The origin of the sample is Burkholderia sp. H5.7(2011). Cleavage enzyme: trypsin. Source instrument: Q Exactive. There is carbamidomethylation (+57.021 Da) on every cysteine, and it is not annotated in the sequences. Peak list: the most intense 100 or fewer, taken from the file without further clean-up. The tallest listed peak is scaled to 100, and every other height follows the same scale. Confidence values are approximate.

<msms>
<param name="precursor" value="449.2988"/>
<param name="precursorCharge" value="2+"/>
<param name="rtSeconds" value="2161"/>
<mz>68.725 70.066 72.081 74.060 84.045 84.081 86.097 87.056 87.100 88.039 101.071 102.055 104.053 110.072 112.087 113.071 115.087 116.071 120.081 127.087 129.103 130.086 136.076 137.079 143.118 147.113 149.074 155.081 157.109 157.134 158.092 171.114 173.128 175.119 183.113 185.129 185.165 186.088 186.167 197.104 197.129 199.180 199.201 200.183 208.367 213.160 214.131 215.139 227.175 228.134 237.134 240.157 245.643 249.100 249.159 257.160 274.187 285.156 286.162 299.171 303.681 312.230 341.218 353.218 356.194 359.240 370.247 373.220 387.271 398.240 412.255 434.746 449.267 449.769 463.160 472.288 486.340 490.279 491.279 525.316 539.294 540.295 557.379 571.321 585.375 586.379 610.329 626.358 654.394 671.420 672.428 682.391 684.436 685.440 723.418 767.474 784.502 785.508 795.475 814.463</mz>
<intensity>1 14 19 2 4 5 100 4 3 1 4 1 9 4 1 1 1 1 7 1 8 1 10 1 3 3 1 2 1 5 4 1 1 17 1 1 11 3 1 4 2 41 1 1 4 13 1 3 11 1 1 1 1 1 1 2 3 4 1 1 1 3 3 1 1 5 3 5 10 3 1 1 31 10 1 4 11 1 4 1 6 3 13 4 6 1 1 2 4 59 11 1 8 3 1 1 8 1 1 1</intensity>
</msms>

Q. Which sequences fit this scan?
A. LLNAVLVR
Confidence: confident

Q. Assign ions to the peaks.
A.
175.12 y1
274.19 y2
387.27 y3
486.34 y4
557.38 y5
671.42 y6
784.50 y7
227.18 b2
341.22 b3
412.26 b4
157.11 y1-H2O
158.09 y1-NH3
257.16 y2-NH3
370.25 y3-NH3
654.39 y6-NH3
767.47 y7-NH3
199.18 a2
143.12 internal-AV-CO
171.11 internal-AV
185.17 internal-VL-CO
186.09 internal-NA
213.16 internal-VL
228.13 internal-LN
285.16 internal-NAV
299.17 internal-LNA
312.23 internal-VLV
398.24 internal-LNAV
72.08 V immonium
86.10 L/I immonium
87.06 N immonium
112.09 R-NH3 immonium
87.10 L/I immonium isotope
186.17 internal-VL-CO isotope
200.18 a2 isotope
286.16 internal-NAV isotope
672.43 y6 isotope
785.51 y7 isotope

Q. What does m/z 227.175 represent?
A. The peak at m/z 227.175 is b2: the first 2 residues (LL), charge 1+.